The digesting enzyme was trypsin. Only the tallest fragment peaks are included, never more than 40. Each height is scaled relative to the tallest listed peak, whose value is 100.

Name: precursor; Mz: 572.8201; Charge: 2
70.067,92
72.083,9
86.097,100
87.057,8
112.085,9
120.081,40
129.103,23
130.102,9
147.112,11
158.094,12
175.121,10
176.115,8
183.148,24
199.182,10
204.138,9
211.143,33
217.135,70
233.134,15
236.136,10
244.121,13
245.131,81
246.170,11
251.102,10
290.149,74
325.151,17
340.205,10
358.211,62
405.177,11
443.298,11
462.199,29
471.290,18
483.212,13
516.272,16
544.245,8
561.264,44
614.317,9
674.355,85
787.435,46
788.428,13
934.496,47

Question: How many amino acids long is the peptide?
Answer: Its length is 10 residues.

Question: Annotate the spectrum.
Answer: y1 +R 175.12; y2 +D 290.15; y3 +D 405.18; y4 +G 462.20; y5 +V 561.26; y6 +I 674.36; y7 +I 787.44; y8 +F 934.50; y9²⁺ +P 516.27; b2 +LP 211.14; b3 +F 358.21; b4 +I 471.29; y1-NH3 158.09; y5-NH3 544.25; b3-H2O 340.21; a2 183.15; a4 443.30; internal PF-CO 217.14; internal PF 245.13; Imm-P 70.07; Imm-V 72.08; Imm-L/I 86.10; Imm-R-NH3 112.09; Imm-F 120.08; y7 M+1 788.43

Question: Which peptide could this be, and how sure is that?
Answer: LPFIIVGDDR
Chance of being right: 99%

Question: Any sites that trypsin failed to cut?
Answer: No missed sites.